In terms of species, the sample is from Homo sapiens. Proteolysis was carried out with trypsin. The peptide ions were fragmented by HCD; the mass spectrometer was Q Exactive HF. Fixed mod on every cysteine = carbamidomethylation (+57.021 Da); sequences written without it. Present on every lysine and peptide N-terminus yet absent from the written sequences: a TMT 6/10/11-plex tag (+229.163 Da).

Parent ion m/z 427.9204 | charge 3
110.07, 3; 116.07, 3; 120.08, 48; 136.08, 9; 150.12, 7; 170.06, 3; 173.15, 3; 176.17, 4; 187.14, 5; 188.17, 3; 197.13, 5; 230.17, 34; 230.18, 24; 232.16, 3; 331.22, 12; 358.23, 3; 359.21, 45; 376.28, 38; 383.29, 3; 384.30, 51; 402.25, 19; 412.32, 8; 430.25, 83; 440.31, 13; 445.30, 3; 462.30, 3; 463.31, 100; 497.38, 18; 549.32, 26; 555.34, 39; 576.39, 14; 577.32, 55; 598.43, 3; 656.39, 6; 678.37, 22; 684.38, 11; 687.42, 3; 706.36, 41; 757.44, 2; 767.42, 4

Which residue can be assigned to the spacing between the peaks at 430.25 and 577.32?
The step is 147.07; phenylalanine (F) has residue mass 147.07 and matches it.

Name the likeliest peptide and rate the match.
EAFEISK
Match probability: 99%
Next best: nothing close

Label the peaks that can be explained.
y2 = 463.31; b2 = 430.25; b3 = 577.32; immonium F = 120.08; b1 = 359.21; b4 = 706.36; y1 = 376.28; cleaved tag = 230.17; a3 = 549.32; a4 = 678.37; a2 = 402.25; y3 = 576.39; a1 = 331.22; y2-H2O = 445.30; y4-H2O = 687.42; y2^2+ = 232.16